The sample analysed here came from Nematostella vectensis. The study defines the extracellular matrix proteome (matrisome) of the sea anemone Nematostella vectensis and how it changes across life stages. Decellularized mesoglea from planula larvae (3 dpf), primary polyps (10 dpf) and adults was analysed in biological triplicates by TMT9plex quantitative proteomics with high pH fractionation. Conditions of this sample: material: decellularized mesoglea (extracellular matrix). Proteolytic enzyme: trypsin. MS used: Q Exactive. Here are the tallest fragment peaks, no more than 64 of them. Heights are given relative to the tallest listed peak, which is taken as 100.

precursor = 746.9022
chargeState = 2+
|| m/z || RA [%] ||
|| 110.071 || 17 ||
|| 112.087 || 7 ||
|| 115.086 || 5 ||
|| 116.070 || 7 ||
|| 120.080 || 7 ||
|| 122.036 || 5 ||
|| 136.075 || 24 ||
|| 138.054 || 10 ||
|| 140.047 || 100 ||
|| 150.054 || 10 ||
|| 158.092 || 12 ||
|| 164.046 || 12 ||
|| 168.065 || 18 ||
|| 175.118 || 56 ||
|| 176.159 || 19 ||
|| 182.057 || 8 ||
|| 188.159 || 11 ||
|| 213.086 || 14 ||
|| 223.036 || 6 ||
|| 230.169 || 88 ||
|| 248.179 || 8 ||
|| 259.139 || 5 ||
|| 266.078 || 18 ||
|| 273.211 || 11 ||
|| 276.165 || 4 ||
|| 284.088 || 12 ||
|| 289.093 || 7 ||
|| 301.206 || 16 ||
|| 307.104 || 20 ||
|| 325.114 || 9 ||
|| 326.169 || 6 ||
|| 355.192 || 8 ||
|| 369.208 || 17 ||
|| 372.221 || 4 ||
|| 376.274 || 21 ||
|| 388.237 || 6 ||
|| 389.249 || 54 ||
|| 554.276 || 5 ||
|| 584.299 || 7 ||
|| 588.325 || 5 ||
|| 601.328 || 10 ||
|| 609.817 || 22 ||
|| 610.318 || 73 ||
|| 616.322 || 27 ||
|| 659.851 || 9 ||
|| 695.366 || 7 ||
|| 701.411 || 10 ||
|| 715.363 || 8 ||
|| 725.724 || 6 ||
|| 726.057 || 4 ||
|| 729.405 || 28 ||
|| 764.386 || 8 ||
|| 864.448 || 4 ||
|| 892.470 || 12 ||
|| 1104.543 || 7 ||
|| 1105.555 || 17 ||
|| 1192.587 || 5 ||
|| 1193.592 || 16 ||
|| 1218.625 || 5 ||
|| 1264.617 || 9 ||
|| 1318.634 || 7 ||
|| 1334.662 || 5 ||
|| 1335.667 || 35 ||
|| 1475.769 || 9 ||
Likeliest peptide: [+229.1629]-ASNNIYPDLTR
Probability: 0.99
Modifications: a TMT 6/10/11-plex tag on the N-terminus
Monoisotopic mass: 1491.7884 Da
Share of listed intensity explained: 42%
Assignments: 112.09: imm(R-NH3), 136.08: imm(Y), 158.09: y1-NH3, 175.12: y1, 230.17: cleaved tag, 259.14: y2-NH3, 273.21: a1, 276.17: y2, 301.21: b1, 326.17: int. PDL, 372.22: y3-NH3, 388.24: b2, 389.25: y3, 584.30: y5-NH3, 588.33: a4, 601.33: y5, 616.32: b4, 701.41: a5, 729.41: b5, 764.39: y6, 892.47: b6, 1104.54: b8, 1105.56: y9, 1192.59: y10